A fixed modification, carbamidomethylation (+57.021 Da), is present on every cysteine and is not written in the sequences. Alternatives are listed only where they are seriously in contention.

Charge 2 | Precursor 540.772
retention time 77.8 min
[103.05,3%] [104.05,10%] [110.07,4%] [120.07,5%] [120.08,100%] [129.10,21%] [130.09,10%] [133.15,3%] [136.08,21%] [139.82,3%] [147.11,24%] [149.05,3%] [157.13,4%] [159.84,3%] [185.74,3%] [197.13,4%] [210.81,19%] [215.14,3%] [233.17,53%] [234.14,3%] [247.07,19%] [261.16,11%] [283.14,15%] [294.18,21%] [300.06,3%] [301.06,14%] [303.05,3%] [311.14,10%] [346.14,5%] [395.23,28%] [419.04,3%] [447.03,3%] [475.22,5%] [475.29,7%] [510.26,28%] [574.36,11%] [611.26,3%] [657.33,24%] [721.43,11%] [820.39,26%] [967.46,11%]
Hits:
#1 IFYFDTFK	very high
Molecular formula: C56H73N9O13
Calculated mass: 1079.5328 Da
Intensity explained: 72%
Bonds covered: 7 of 7
Source protein: 4-hydroxybutyrate dehydrogenase (4-hydroxybutanoate:NAD+ oxidoreductase) (4hbD, Q185L3)
Residues: 10-17
Precursor neutral mass: 1079.529 Da
Stretches of unproven order: none
Assigned peaks:
  147.11 y1
  294.18 y2
  395.23 y3
  510.26 y4
  657.33 y5
  820.39 y6
  967.46 y7
  261.16 b2
  129.10 y1-H2O
  130.09 y1-NH3
  233.17 a2
  283.14 internal FY-CO
  311.14 internal FY
  120.08 F immonium
  136.08 Y immonium

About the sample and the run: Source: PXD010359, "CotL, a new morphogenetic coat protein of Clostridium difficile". organism=Clostridioides difficile 630. Recorded for this sample: strain: 630; material: spores; extract: total spore proteins, urea 8 M. Digestion: trypsin. Peptides were fragmented with HCD and the spectra were recorded on Q Exactive HF.